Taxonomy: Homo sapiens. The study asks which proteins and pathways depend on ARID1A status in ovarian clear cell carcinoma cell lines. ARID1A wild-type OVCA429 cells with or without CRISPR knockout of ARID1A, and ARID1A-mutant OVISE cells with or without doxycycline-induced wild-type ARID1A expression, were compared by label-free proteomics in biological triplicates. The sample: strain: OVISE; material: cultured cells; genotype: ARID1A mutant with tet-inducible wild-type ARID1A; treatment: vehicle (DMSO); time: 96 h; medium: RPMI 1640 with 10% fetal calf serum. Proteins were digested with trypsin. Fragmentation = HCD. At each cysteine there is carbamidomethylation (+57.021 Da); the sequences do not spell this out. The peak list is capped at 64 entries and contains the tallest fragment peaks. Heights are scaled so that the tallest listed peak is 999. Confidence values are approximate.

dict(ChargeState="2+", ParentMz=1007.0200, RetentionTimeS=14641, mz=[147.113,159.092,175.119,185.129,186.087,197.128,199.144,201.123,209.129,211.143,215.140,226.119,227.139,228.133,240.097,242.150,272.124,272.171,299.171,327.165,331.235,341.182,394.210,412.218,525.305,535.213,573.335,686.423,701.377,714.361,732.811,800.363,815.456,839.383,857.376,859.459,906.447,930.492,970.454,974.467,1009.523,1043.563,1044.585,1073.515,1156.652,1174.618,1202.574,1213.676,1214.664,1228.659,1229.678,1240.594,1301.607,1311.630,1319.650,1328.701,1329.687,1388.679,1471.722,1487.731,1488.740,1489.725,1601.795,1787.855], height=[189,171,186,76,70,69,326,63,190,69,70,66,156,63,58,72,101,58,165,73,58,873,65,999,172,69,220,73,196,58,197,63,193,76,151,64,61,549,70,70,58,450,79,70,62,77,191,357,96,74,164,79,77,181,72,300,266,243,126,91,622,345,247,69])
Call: [Acetyl]-ALNALCDGLIDELNQALK
Match confidence: very high, 99%
Other contenders: none
Formula: C86H145N23O30S; Theoretical neutral mass: 2012.0248 Da; Precursor error: +0.3 ppm; Share of listed intensity explained: 63%; Protein match: Enoyl-CoA hydratase, mitochondrial (ECHS1, P30084); Neutral mass: 2012.025 Da; Order taken from the database: A1-L2, N14-Q15, A16-L17
Peak assignments: y1 at 147.113; y3 at 331.235; y5 at 573.335; y6 at 686.423; y7 at 815.456; y8 at 930.492; y9 at 1043.563; y10 at 1156.652; y11 at 1213.676; y12 at 1328.701; y13 at 1488.740; y14 at 1601.795; b2 at 227.139; b3 at 341.182; b4 at 412.218; b5 at 525.305; b7 at 800.363; b8 at 857.376; b9 at 970.454; y13-17 at 1471.722; b2-18 at 209.129; b4-18 at 394.210; b8-18 at 839.383; a2 at 199.144; internal AL at 185.129; internal NA at 186.087; internal LN at 228.133; internal LNA at 299.171